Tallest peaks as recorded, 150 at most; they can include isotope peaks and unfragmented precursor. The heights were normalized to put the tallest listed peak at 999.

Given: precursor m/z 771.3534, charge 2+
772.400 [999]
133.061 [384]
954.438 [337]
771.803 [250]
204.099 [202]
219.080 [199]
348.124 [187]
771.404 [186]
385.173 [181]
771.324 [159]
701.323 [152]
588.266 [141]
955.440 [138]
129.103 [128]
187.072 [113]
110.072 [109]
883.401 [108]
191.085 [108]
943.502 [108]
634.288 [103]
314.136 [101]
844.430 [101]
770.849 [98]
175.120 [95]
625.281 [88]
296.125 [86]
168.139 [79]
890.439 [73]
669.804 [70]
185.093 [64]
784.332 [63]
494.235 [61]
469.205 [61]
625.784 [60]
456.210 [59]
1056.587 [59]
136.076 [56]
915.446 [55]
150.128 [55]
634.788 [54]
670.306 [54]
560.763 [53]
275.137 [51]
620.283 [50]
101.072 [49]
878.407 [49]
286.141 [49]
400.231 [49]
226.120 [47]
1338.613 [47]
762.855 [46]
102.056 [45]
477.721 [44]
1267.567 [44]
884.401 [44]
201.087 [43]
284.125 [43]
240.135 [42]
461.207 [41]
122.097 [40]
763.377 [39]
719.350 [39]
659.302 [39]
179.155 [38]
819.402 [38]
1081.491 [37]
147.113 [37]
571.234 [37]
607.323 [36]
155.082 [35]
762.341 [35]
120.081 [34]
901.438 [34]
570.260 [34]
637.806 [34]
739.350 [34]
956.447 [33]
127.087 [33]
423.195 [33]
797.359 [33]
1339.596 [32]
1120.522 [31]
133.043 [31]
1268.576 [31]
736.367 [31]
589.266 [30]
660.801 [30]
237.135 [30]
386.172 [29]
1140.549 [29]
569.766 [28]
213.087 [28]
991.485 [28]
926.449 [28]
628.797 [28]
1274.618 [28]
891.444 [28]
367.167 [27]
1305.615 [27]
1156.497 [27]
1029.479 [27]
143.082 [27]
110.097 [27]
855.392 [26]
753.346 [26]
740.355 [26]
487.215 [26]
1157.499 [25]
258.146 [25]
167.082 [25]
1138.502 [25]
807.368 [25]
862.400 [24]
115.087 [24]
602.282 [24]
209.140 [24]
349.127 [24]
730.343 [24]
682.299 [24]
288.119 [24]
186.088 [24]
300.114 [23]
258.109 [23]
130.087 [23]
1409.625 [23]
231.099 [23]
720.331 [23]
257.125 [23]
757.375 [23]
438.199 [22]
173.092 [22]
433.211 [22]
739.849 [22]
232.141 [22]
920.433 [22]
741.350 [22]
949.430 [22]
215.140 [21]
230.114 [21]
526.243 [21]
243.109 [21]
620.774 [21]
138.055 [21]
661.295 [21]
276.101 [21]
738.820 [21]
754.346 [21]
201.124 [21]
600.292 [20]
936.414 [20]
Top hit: M[+15.9949]AEIGEHVAPSEAAN
Confidence: 0.99
Chemical formula: C63H100N18O25S | Precursor mass error: +6.1 ppm | Intensity explained: 49% | Backbone bonds with an ion: 10 of 14 | Source protein: Multifunctional protein CAD (CAD, P27708) | Protein's organism: Homo sapiens | Cleavage: one end was not made by the enzyme | Residues the ladder does not order: M1-A2, G5-H7, P10-S11
Peak assignments:
- imm. E, 102.056
- imm. H, 110.072
- internal AA-CO, 115.087
- y1, 133.061
- internal AA, 143.082
- b2-CH4SO, 155.082
- internal PS-H2O, 167.082
- internal AE-CO, 173.092
- internal PS, 185.093
- y2-H2O, 186.088
- y2-NH3, 187.072
- a2, 191.085
- internal AE, 201.087
- y2, 204.099
- internal HV-CO, 209.140
- b2, 219.080
- internal HV, 237.135
- y3-H2O, 257.125
- y3-NH3, 258.109
- y3, 275.137
- b3-CH4SO, 284.125
- internal SEA, 288.119
- internal PSE-H2O, 296.125
- internal PSE, 314.136
- b3, 348.124
- b3 13C, 349.127
- internal APSE, 385.173
- a4, 433.211
- internal PSEAA, 456.210
- b4, 461.207
- b9²⁺, 477.721
- b11-H2O²⁺, 560.763
- b11²⁺, 569.766
- y6-NH3, 571.234
- y6, 588.266
- y6 13C, 589.266
- b12-H2O²⁺, 625.281
- b12-H2O²⁺ 13C, 625.784
- b12²⁺, 634.288
- b12²⁺ 13C, 634.788
- y7, 659.302
- b13-H2O²⁺, 660.801
- b13²⁺, 669.804
- b13²⁺ 13C, 670.306
- b7-CH4SO, 720.331
- p-CH4SO²⁺, 739.350
- p-CH4SO²⁺ 13C, 739.849
- p-CH4SO²⁺ 13C2, 740.355
- p-H2O²⁺, 762.341
- b7, 784.332
- b8-CH4SO, 819.402
- y9-NH3, 878.407
- b8, 883.401
- b8 13C, 884.401
- b9-CH4SO, 890.439
- b9-CH4SO 13C, 891.444
- a9, 926.449
- b9, 954.438
- b9 13C, 955.440
- b9 13C2, 956.447
- y11, 1081.491
- b11-H2O, 1120.522
- b12, 1267.567
- b12 13C, 1268.576
- y13-H2O, 1305.615
- b13, 1338.613

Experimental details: Sampled organism(s): Homo sapiens. The sample: strain: SK-MEL-103; material: cells; treatment: bait: FLAG-S-NRAS Q61R; extract: tandem affinity purification (anti-FLAG then S-protein). Proteins were proteolysed with trypsin. Acquisition details: instrument Q Exactive, fragmentation HCD.